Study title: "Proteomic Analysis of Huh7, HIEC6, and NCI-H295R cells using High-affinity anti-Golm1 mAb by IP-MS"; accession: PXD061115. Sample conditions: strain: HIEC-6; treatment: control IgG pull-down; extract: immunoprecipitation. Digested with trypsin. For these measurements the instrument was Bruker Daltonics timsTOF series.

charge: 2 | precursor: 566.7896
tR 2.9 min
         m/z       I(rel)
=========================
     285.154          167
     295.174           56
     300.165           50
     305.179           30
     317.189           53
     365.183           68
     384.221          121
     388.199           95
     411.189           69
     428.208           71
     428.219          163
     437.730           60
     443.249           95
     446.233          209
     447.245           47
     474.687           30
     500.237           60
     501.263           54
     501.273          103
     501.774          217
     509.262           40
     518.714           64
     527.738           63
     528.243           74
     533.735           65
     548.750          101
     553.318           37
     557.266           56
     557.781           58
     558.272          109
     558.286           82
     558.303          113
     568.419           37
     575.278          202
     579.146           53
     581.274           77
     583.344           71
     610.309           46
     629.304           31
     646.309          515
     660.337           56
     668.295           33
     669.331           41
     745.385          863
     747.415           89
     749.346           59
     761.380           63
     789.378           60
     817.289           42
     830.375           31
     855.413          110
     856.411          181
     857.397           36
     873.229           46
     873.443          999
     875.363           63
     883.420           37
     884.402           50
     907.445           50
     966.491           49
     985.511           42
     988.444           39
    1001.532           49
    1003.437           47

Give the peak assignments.
300.165 y_3-NH3, 317.189 y_3, 388.199 b_3, 428.219 y_4-H2O, 446.233 y_4, 501.273 y_9++, 557.266 y_5-H2O, 557.781 p-H2O++, 558.286 p-NH3++, 558.303 b_5, 575.278 y_5, 646.309 y_6, 669.331 b_6-H2O, 745.385 y_7, 855.413 y_8-H2O, 856.411 y_8-NH3, 873.443 y_8, 1001.532 y_9

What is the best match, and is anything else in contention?
1) MKQVAEEAAR (prob. 99%)

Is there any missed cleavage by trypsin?
1 left uncut: after K2.